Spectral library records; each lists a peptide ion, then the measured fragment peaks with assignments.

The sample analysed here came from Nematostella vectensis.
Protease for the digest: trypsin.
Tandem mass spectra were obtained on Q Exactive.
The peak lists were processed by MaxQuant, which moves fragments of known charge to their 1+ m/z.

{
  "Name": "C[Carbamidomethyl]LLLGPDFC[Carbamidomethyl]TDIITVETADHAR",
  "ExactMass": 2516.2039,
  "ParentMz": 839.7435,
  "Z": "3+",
  "mass": [173.129, 175.119, 183.113, 183.150, 199.181, 201.123, 211.144, 213.087, 227.175, 228.134, 229.118, 245.129, 246.127, 261.159, 270.109, 274.122, 279.100, 288.202, 331.144, 334.155, 360.157, 383.218, 387.206, 417.176, 449.181, 498.242, 534.271, 562.264, 569.276, 580.222, 670.326, 675.339, 721.292, 799.368, 850.340, 898.442, 906.371, 942.468, 943.455, 945.375, 955.453, 963.417, 999.480, 1019.457, 1067.005, 1100.515, 1112.568, 1114.553, 1155.568, 1173.558, 1225.656, 1287.590, 1320.618, 1340.669, 1341.683, 1349.669, 1441.724, 1542.697, 1601.755, 1960.908, 1971.959, 2017.922, 2131.019, 2244.095],
  "intensity": [8, 13, 10, 11, 10, 9, 7, 11, 10, 10, 12, 7, 72, 7, 9, 85, 8, 7, 7, 17, 8, 25, 100, 7, 54, 7, 9, 10, 10, 7, 25, 9, 8, 45, 8, 41, 13, 11, 11, 7, 7, 20, 94, 7, 10, 7, 66, 7, 7, 41, 19, 9, 7, 9, 10, 8, 18, 12, 19, 55, 11, 73, 27, 13],
  "ion": ["internal TV-28", "y1", "internal TV-18", "", "internal LL-28", "internal TV", "", "internal PD", "internal LL", "", "internal DI", "", "a2", "", "internal GPD", "b2", "", "", "", "", "internal PDF", "y3", "b3", "internal GPDF", "", "y4", "", "", "y5", "", "y6", "", "", "y7", "", "y8", "", "", "", "", "", "", "y9", "", "", "", "y10", "", "", "", "y11", "", "", "y12", "y12+i", "", "y13", "", "y14", "y17", "", "y18", "y19", "y20"]
}
Match confidence: secure